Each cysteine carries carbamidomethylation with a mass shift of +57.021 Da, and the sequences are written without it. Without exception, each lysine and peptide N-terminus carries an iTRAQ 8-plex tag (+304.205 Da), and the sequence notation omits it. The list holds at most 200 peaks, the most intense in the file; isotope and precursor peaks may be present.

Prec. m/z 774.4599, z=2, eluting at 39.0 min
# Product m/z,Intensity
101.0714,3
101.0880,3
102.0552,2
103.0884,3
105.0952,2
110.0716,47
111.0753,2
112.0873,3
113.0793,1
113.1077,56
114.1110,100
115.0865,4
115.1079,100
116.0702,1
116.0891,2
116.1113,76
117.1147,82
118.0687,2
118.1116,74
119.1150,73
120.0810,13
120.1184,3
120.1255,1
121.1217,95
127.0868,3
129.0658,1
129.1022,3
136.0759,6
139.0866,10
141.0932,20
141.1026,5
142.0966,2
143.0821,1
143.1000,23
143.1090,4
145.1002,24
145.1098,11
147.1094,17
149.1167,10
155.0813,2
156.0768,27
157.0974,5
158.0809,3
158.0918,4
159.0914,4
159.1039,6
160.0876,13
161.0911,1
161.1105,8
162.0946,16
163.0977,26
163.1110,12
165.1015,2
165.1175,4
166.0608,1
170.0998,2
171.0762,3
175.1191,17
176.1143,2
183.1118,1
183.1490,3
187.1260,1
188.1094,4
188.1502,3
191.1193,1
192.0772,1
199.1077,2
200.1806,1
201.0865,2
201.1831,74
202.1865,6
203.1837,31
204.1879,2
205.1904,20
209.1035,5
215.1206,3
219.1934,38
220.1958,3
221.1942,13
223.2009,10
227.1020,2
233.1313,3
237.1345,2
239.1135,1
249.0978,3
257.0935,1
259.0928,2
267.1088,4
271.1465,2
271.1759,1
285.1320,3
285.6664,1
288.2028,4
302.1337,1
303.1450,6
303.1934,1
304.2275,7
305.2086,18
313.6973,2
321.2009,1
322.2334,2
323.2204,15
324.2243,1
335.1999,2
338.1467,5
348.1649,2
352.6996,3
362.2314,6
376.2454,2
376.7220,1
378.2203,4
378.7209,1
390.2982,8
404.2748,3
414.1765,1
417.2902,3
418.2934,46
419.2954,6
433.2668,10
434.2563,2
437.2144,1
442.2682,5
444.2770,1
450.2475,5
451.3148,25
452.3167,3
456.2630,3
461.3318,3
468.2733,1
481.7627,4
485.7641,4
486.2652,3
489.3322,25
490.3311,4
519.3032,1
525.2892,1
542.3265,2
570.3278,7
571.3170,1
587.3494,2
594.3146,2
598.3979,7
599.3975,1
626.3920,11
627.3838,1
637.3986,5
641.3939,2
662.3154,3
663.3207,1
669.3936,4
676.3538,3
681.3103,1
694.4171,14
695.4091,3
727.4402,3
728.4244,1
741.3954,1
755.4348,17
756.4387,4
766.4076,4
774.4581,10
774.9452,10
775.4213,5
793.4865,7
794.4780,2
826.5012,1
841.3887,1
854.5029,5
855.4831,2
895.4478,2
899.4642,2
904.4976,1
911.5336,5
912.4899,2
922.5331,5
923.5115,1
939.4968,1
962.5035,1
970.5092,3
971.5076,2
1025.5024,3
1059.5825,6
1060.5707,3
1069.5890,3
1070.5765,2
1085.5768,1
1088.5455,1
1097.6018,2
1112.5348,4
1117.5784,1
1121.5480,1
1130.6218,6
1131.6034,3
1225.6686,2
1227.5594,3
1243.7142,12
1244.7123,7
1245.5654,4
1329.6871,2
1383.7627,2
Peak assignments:
451.3148,y1
637.3986,y2
694.4171,y3
793.4865,y4
922.5331,y5
1059.5825,y6
1130.6218,y7
418.2934,b1
489.3322,b2
626.3920,b3
755.4348,b4
378.2203,b4(2+)
854.5029,b5
911.5336,b6
456.2630,b6(2+)
1097.6018,b7
390.2982,a1
461.3318,a2
598.3979,a3
727.4402,a4
826.5012,a5
774.4581,p(2+)
338.1467,int(AHE)
437.2144,int(AHEV)
102.0552,immonium E
110.0716,immonium H
159.0914,immonium W
113.1077,reporter ion
114.1110,reporter ion
115.1079,reporter ion
116.1113,reporter ion
117.1147,reporter ion
118.1116,reporter ion
119.1150,reporter ion
120.1184,reporter ion
121.1217,reporter ion
111.0753,immonium H+i
378.7209,b4(2+)+i
419.2954,b1+i
452.3167,y1+i
490.3311,b2+i
599.3975,a3+i
756.4387,b4+i
Match: LAHEVGWK
Match confidence: almost certain
Also possible: n/a
Modifications: only the fixed ones
Precursor mass error: -1.9 ppm
Backbone bonds with an ion: 7 of 7
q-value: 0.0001
Protein match: Large ribosomal subunit protein uL13 (RPL13A, P40429)
Position in protein: 141-148
Observed mass: 1546.905 Da
Stretches of unproven order: none

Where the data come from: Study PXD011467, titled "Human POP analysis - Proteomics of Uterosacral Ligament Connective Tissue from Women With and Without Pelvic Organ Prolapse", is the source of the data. Sample: Homo sapiens. The sample: material: uterosacral ligament connective tissue. Digestion of the proteins employed trypsin. The data come from Q Exactive.